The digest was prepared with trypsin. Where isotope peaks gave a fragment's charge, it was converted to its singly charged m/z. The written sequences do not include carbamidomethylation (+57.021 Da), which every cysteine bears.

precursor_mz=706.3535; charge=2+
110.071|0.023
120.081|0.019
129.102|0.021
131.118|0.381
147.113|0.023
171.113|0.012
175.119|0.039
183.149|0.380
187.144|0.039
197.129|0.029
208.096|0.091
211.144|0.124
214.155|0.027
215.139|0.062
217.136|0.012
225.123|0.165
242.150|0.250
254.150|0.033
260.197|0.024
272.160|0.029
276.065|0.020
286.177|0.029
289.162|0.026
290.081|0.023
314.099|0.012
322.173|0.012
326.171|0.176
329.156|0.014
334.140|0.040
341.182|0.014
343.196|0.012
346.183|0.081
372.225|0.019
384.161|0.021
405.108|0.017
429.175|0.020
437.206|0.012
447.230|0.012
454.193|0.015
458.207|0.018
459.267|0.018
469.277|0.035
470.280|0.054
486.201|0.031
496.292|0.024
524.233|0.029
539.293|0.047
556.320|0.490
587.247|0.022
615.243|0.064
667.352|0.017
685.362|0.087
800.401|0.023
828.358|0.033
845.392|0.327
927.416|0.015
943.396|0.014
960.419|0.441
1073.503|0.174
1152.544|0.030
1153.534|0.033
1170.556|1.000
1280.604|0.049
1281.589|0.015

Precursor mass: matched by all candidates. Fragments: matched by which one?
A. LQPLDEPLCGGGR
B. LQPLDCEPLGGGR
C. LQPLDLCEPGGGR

B. b and y ions matched: 8 for A, 11 for B and 8 for C.

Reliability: 0.99
Marked peaks: y1 at 175.119; y3 at 289.162; y4 at 346.183; y5 at 459.267; y6 at 556.320; y7 at 685.362; y8 at 845.392; y9 at 960.419; y10 at 1073.503; y11 at 1170.556; b2 at 242.150; y4-17 at 329.156; y6-17 at 539.293; y7-18 at 667.352; y9-17 at 943.396; y11-18 at 1152.544; y11-17 at 1153.534; y12-18 at 1280.604; y12-17 at 1281.589; b2-17 at 225.123; b3-17 at 322.173; a2 at 214.155; internal LG at 171.113; internal PL-28 at 183.149; internal PL at 211.144; internal DC at 276.065; internal CE at 290.081; internal PLD at 326.171; internal DCE at 405.108; internal PLDC at 486.201; internal PLDCE at 615.243